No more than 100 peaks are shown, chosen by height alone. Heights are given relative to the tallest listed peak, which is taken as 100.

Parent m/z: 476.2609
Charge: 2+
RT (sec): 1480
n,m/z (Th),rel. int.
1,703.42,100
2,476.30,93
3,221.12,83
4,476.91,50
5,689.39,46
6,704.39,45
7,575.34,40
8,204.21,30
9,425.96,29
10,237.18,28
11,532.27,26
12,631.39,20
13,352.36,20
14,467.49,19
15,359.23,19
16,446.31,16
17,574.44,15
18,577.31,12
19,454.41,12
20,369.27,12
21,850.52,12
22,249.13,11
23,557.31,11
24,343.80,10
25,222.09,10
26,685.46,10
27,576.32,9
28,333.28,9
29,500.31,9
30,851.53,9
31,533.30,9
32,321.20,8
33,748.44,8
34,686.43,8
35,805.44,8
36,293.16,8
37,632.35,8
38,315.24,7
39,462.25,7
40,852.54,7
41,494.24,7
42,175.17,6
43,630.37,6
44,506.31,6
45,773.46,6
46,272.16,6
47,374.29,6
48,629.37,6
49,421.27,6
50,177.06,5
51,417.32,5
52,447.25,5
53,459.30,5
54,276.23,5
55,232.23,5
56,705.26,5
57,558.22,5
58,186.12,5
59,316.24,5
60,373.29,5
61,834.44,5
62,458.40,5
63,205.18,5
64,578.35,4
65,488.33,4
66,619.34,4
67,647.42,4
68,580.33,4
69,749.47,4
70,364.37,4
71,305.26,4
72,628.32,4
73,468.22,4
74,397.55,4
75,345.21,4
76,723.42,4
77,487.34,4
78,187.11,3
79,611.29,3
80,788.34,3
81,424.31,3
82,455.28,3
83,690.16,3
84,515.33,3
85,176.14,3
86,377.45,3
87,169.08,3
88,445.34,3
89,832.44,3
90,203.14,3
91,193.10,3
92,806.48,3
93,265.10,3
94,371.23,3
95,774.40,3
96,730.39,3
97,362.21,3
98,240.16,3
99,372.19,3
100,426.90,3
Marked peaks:
204.21,y2 +GK
333.28,y3 +E
446.31,y4 +L
575.34,y5 +E
703.42,y6 +K
352.36,y6^2+
850.52,y7 +F
425.96,y7^2+
249.13,b2 +TF
506.31,b4 +KE
619.34,b5 +L
748.44,b6 +E
805.44,b7 +G
186.12,y2-18
315.24,y3-18
557.31,y5-18
685.46,y6-18
359.23,b3-18
488.33,b4-18
730.39,b6-18
221.12,a2
467.49,precursor-18^2+
447.25,y4 13C
558.22,y5-18 13C
576.32,y5 13C
704.39,y6 13C
749.47,b6 13C
806.48,b7 13C
Interpretation: TFKELEGK, 0.99
PTMs: none; Elemental formula: C43H70N10O14; Theoretical neutral mass: 950.5073 Da; Mass error: -0.1 ppm; Bond coverage: 7 of 7; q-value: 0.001; Stretches of unproven order: none

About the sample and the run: Sample conditions: organism: enrichment culture (Acetobacterium wieringae and Comamonas sp.); material: cells; medium: H2/bicarbonate minimal medium; treatment: no isoprene; time: 10 days. Cleavage enzyme: trypsin. Recorded with HCD fragmentation (instrument: Orbitrap Fusion Lumos). Fragment masses are of low resolution, good to about 0.5 m/z.